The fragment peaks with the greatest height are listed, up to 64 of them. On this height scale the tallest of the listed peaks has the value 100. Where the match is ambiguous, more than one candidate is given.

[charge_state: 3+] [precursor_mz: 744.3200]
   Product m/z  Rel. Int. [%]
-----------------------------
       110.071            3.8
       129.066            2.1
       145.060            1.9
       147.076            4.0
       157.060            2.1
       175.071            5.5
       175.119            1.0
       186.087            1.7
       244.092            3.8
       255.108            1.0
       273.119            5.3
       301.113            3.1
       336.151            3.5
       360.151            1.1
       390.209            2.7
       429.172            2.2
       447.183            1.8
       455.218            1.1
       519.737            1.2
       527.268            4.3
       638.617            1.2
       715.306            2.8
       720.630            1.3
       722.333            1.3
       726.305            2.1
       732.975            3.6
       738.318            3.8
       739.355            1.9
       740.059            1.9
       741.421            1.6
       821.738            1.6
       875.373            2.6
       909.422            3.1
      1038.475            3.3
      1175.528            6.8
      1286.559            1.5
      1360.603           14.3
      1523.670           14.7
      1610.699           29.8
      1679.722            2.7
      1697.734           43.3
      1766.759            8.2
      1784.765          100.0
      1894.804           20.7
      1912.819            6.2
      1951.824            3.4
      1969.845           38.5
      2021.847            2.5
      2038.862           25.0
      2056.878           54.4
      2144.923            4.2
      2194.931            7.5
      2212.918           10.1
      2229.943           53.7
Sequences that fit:
1. SSSGQSSSYGQHESASHHASGR - 99%
Mods: none
Elemental formula: C87H131N33O37
Error: -0.1 ppm
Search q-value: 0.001
Source protein: Hornerin (HRNR, Q86YZ3)
Measured neutral mass: 2229.938 Da
Specificity: one end was not made by the enzyme
Peaks accounted for:
* 110.071 = immonium H
* 145.060 = internal-SG
* 147.076 = a2
* 157.060 = b2-H2O
* 175.071 = b2
* 175.119 = y1
* 186.087 = internal-GQ
* 244.092 = b3-H2O
* 255.108 = internal-SGQ-H2O
* 273.119 = internal-SGQ
* 301.113 = b4-H2O
* 360.151 = internal-SSGQ
* 390.209 = y4
* 429.172 = b5-H2O
* 447.183 = b5
* 455.218 = y9²⁺
* 519.737 = y10²⁺
* 527.268 = y5
* 715.306 = y21³⁺
* 738.318 = prec-H2O³⁺
* 909.422 = y9
* 1038.475 = y10
* 1175.528 = y11
* 1286.559 = y12-NH3
* 1360.603 = y13
* 1523.670 = y14
* 1610.699 = y15
* 1679.722 = y16-H2O
* 1697.734 = y16
* 1766.759 = y17-H2O
* 1784.765 = y17
* 1912.819 = y18
* 1951.824 = y19-H2O
* 1969.845 = y19
* 2056.878 = y20

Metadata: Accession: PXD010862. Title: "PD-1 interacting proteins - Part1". Species sampled: Mus musculus. Recorded for this sample: material: CD4+ effector T cells; extract: Strep-Tactin affinity purification of PD-1 complexes. Cleavage enzyme: trypsin. MS/MS acquired on Orbitrap Fusion Lumos. The peak lists were processed by MaxQuant, which moves fragments of known charge to their 1+ m/z.